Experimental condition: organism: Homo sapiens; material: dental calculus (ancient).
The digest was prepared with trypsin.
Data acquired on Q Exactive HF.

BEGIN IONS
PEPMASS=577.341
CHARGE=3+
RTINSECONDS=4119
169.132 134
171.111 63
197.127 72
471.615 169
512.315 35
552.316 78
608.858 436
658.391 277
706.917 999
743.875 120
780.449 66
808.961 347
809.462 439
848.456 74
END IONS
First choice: IGFPVLVRPSYVLGGR
Est. probability: 90%
Molecular formula: C82H132N22O19 | Matched intensity: 95% | Bond coverage: 7 of 15 | Order taken from the database: V7-R8, P9-R16
What each peak is: y13++ = 706.92, y15++ 13C = 809.46, y11++ = 608.86, y15++ = 808.96, y12++ = 658.39, y13+++ = 471.62, int(PV-CO) = 169.13, y10++ = 552.32, y8 = 848.46, int(PV) = 197.13, y14++ = 780.45, b2 = 171.11